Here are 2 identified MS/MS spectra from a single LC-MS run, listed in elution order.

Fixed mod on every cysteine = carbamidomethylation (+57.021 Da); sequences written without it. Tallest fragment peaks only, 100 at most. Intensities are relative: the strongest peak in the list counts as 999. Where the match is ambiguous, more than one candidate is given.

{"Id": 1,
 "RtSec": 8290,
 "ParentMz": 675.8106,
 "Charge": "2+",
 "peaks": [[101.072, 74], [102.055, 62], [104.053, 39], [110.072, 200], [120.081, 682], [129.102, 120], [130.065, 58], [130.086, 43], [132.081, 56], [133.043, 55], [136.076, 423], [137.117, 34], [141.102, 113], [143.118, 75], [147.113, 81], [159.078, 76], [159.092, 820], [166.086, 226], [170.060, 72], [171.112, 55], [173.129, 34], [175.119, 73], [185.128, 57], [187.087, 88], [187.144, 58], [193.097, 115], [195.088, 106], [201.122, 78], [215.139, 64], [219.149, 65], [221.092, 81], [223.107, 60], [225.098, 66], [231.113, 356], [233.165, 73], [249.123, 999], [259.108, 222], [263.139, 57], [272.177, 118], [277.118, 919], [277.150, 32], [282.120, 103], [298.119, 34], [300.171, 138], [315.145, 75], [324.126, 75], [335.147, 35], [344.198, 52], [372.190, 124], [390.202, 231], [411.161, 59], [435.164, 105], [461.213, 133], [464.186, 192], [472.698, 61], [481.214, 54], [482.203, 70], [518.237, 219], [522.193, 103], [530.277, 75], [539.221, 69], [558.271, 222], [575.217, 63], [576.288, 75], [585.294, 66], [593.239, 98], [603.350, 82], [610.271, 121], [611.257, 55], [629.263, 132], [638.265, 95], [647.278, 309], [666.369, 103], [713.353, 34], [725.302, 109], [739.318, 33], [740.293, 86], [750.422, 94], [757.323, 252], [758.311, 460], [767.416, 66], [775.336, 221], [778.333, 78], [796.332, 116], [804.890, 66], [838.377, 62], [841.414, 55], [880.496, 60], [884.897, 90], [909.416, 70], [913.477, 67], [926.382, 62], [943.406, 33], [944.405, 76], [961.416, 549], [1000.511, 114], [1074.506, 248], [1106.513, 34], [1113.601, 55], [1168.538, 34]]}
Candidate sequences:
1) EFLWQEGHSAF, high
Elemental formula: C64H83N15O18
Error: +1.9 ppm
Share of listed intensity explained: 60%
Source protein: Bifunctional glutamate/proline--tRNA ligase (EPRS1, P07814)
Peak labels:
101.072	Q immonium
102.055	a1
110.072	H immonium
120.081	F immonium
159.078	SA internal
159.092	W immonium
166.086	y1
195.088	GH internal
225.098	HS internal
249.123	a2
259.108	b2-H2O
272.177	LW-CO internal
277.118	b2
282.120	GHS internal
300.171	LW internal
315.145	WQ internal
372.190	b3-H2O
390.202	b3
411.161	EGHS internal
461.213	y4
472.698	y8-NH3²⁺
481.214	y8²⁺
518.237	y5
558.271	b4-H2O
576.288	b4
629.263	y6-H2O
647.278	y6
757.323	y7-H2O
758.311	y7-NH3
775.336	y7
943.406	y8-H2O
961.416	y8
1074.506	y9

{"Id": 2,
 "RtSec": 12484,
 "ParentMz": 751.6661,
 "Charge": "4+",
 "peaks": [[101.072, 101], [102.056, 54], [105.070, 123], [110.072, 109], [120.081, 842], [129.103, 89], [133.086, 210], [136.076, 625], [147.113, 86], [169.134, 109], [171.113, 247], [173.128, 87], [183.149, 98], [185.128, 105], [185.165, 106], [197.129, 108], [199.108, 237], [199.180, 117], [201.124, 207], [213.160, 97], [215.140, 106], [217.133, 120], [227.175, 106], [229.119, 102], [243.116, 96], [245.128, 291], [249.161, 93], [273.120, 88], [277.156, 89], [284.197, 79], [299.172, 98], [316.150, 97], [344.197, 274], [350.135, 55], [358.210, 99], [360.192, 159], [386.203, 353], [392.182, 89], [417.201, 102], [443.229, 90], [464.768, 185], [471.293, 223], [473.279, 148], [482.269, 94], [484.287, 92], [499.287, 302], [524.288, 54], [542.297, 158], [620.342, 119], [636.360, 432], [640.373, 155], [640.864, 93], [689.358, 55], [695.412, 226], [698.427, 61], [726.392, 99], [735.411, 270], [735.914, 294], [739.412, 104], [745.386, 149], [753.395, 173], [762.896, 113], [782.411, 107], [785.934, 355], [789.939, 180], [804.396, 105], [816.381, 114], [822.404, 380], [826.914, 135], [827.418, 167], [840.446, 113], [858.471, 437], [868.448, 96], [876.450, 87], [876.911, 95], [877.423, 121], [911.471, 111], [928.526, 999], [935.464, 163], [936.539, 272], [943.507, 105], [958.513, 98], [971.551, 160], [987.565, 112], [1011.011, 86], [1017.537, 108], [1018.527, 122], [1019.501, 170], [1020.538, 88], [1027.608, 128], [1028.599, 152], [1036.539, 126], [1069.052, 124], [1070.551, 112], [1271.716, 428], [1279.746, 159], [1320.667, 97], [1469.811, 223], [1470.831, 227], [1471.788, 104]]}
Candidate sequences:
1) ISQGIPVYLFSDITPTPFVPFTVSHLK, high
Elemental formula: C145H219N31O38
Error: +6.5 ppm
Share of listed intensity explained: 61%
Source protein: Phosphopentomutase (PGM2, Q96G03)
Peak labels:
101.072	Q immonium
110.072	H immonium
120.081	F immonium
129.103	y1-H2O
136.076	Y immonium
147.113	y1
169.134	PV-CO internal
171.113	GI internal
173.128	a2
197.129	PV internal
199.108	TP internal
201.124	b2
215.140	IT internal
217.133	PF-CO internal
229.119	DI internal
245.128	PF internal
249.161	YL-CO internal
273.120	SQG internal
277.156	YL internal
299.172	QGI internal
316.150	SDI internal
344.197	PFV internal
350.135	FSD internal
358.210	a4
360.192	PVY internal
386.203	b4
417.201	SDIT internal
443.229	PTPF internal
464.768	y8²⁺
471.293	a5
473.279	IPVY internal
484.287	y4
499.287	b5
524.288	y14³⁺
542.297	PTPFV internal
620.342	PVYLF internal
636.360	y11²⁺
695.412	b7
735.411	y13²⁺
735.914	y13²⁺ 13C
785.934	y14²⁺
858.471	b8
928.526	y8
943.507	y17²⁺
971.551	b9
1271.716	y11
1469.811	y13

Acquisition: organism=Homo sapiens. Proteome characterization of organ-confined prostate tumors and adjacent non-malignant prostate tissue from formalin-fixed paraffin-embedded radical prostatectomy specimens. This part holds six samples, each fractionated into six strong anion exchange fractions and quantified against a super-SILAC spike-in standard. Sample conditions: material: prostate tissue, FFPE radical prostatectomy; extract: whole cell protein extract, FASP digest; method: super-SILAC spike-in, SAX fractionation, Q Exactive. The technique used to fragment the peptides was HCD.